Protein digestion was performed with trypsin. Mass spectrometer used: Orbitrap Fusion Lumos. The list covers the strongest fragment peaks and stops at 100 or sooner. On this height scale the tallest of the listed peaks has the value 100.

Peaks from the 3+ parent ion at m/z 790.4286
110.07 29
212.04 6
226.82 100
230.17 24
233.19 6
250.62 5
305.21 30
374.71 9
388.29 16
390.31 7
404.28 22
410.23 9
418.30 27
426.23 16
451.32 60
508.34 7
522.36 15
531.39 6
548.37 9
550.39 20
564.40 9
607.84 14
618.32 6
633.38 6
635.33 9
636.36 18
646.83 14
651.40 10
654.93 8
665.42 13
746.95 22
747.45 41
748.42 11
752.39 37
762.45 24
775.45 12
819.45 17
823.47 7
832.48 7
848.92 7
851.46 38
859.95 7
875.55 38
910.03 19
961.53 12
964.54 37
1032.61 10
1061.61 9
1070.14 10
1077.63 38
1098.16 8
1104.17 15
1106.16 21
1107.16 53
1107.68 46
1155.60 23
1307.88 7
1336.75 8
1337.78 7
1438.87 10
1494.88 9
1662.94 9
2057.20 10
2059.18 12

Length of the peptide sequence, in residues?
Number of residues: 17.

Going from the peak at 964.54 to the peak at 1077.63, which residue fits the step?
Measured gap 113.09 versus residue mass 113.08: a match to leucine or isoleucine (L/I).

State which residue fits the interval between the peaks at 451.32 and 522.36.
Between the peaks lies a gap of 71.04, matching alanine (A), for which the residue mass is 71.04.

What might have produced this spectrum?
[TMTpro]-GFGGEVLLHGANFDEAK[TMTpro] [0.99]

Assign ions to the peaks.
110.07 Imm-H | 305.21 tag ion | 374.71 y4-18^2+ | 451.32 y1 | 522.36 y2 | 607.84 b9^2+ | 633.38 y3-18 | 636.36 b10^2+ | 646.83 y9^2+ | 651.40 y3 | 748.42 y4-18 | 752.39 b5 | 823.47 a6 | 851.46 b6 | 859.95 b14^2+ | 964.54 b7 | 1077.63 b8 | 1155.60 y8

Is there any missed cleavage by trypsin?
Count: 0.

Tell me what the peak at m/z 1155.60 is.
That peak, m/z 1155.60, is y8: the last 8 residues (GANFDEAK), charge 1+.